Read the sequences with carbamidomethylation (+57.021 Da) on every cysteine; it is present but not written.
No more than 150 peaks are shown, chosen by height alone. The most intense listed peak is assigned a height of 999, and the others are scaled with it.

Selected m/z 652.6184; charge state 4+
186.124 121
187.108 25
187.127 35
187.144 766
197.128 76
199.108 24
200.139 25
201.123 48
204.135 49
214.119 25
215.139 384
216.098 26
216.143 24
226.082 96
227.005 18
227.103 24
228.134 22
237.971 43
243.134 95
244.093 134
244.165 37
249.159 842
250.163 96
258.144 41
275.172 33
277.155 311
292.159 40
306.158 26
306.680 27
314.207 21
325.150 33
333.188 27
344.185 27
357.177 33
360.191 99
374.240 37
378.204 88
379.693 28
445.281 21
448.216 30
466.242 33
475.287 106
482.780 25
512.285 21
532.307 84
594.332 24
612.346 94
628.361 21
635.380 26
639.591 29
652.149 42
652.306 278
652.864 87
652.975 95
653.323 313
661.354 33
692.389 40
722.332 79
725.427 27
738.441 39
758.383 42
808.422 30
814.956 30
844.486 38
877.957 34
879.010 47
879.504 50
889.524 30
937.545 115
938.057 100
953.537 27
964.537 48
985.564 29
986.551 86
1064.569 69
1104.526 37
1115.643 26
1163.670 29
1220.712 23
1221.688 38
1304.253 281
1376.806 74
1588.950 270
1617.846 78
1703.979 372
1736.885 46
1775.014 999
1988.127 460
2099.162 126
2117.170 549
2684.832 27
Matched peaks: 275.172 -> y2, 374.240 -> y3, 475.287 -> y4, 612.346 -> y5, 306.680 -> y5^2+, 725.427 -> y6, 1220.712 -> y11, 1376.806 -> y12, 738.441 -> y13^2+, 1588.950 -> y14, 1703.979 -> y15, 1775.014 -> y16, 937.545 -> y17^2+, 1988.127 -> y18, 2117.170 -> y19, 1115.643 -> y20^2+, 277.155 -> b2, 378.204 -> b3, 258.144 -> y2-NH3, 594.332 -> y5-H2O, 879.010 -> y16-H2O^2+, 985.564 -> y18-H2O^2+, 2099.162 -> y19-H2O, 360.191 -> b3-H2O, 249.159 -> a2, 186.124 -> int NV-CO, 187.144 -> int LT-CO, 197.128 -> int LT-H2O, 200.139 -> int VQ-CO, 201.123 -> int TV, 214.119 -> int NV, 215.139 -> int LT, 216.098 -> int EN-CO, 226.082 -> int EN-H2O, 228.134 -> int VQ, 243.134 -> int LE, 244.093 -> int EN, 357.177 -> int LEN, 466.242 -> int HTVQ, 187.127 -> int NV-CO iso1, 216.143 -> int LT iso1, 250.163 -> a2 iso1, 879.504 -> y16-H2O^2+ iso1
Match: YLTLENVADLVRPSPLTLHTVQK
Match confidence: very high, 99%
Other candidates: none
PTMs: none; Monoisotopic mass: 2606.4432 Da; Precursor mass error: +0.5 ppm; Intensity explained: 72%; Backbone bonds with an ion: 16 of 22; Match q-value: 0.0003; Taxon: Homo sapiens; Precursor neutral mass: 2606.444 Da; Order not shown by the fragments: Y1-L2, P13-T17, Q22-K23

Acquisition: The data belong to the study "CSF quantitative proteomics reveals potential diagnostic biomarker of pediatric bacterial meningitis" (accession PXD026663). Species of origin: Homo sapiens. The sample: material: cerebrospinal fluid. Digestion was done with trypsin. Which instrument? Q Exactive. Note that fragments of known charge are reported as if singly charged.